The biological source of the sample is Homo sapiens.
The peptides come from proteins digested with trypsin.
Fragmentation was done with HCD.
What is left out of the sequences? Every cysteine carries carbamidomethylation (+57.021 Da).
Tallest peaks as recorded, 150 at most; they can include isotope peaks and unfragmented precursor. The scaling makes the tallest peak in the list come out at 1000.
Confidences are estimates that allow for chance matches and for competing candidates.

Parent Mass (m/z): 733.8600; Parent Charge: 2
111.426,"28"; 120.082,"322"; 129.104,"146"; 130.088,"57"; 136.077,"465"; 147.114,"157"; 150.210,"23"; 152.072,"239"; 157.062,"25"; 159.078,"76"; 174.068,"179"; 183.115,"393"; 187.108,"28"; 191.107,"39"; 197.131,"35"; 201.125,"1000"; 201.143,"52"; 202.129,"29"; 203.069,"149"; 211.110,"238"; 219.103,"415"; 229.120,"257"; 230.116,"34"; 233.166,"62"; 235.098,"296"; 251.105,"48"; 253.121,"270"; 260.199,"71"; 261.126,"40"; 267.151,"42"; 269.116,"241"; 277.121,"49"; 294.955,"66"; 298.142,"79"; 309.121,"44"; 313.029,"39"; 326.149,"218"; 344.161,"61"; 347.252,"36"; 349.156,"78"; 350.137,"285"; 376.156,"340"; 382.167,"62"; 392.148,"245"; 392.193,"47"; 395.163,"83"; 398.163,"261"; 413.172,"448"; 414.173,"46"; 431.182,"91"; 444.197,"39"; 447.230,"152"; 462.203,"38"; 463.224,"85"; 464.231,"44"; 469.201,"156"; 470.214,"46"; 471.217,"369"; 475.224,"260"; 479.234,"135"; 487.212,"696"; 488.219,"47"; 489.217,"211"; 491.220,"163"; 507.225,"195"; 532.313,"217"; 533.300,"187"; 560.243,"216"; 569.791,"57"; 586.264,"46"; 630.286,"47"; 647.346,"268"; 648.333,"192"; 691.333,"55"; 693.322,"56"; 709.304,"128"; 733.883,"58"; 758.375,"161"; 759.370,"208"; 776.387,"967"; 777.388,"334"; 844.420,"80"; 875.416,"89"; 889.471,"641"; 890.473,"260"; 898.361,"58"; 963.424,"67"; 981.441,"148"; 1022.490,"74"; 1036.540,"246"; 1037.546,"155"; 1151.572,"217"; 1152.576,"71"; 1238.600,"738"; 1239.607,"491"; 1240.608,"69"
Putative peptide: EVSDFIQ(+0.98)DSGQIK
Chance of being right: 55%
Next best: EVSDFIQDSGQ(+0.98)IK - 45%
The peaks do not settle the modification site.
From protein: Sperm-associated antigen 7 (SPAG7, O75391)
Position in protein: 55-67
Protein's organism: Homo sapiens
Measured neutral mass: 1465.705 Da
Peaks accounted for (best match): 120.08 imm. F, 129.10 y1-H2O, 130.09 y1-NH3, 147.11 y1, 187.11 internal VS, 201.13 a2, 202.13 a2 isotope, 203.07 internal SD, 211.11 b2-H2O, 229.12 b2, 260.20 y2, 298.14 b3-H2O, 350.14 internal SDF, 413.17 b4-H2O, 414.17 b4-H2O isotope, 431.18 b4, 463.22 internal SDFI, 464.23 internal SDFI isotope, 532.31 y5, 560.24 b5-H2O, 647.35 y6, 691.33 b6, 758.38 y7-H2O, 776.39 y7, 777.39 y7 isotope, 889.47 y8, 890.47 y8 isotope, 1036.54 y9, 1037.55 y9 isotope, 1151.57 y10, 1152.58 y10 isotope, 1238.60 y11, 1239.61 y11 isotope, 1240.61 y11 2nd isotope